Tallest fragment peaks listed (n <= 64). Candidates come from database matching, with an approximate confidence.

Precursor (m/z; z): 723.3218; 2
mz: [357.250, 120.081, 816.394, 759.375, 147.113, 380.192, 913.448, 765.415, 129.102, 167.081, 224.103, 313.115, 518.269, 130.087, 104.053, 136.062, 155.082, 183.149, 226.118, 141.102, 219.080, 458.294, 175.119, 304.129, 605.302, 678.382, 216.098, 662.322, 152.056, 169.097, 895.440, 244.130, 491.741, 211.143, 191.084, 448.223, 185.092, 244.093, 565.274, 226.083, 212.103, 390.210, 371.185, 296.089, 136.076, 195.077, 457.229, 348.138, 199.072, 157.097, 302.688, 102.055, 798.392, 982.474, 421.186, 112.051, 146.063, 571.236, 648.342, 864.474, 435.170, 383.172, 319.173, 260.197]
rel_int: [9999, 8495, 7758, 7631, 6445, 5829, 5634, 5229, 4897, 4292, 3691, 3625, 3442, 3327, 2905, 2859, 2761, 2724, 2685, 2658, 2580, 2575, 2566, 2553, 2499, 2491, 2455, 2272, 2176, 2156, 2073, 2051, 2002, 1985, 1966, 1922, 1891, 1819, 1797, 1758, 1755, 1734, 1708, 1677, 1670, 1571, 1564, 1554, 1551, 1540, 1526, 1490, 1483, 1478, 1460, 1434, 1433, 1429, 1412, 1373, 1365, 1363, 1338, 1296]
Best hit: NES[+79.9663]GNVSGYTPIK (near certain)
Modifications: phosphorylation on S3
Elemental formula: C58H93N16O25P
Calculated mass: 1444.6235 Da
Error: +3.8 ppm
Intensity explained: 30%
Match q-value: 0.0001
Species: Neurospora crassa
Neutral mass: 1444.629 Da
Fragment matches: y_3 = 357.250; y_1 = 147.113; y_7 = 765.415; y_1-H2O = 129.102; b_3-H3PO4 = 313.115; y_1-NH3 = 130.087; int VSG-H2O = 226.118; y_4 = 458.294; y_6 = 678.382; a_2 = 216.098; int VSG = 244.130; b_2 = 244.093; b_2-H2O = 226.083; imm Y = 136.076; imm E = 102.055; y_2 = 260.197

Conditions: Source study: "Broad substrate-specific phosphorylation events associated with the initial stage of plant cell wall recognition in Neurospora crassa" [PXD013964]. Source species: Neurospora crassa. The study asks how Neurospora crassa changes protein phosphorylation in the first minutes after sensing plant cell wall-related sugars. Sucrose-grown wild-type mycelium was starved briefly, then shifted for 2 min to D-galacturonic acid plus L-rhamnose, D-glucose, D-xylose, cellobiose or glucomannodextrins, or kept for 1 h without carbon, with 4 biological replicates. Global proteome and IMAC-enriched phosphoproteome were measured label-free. Proteins were proteolysed with trypsin. Mass spectrometer: Q Exactive.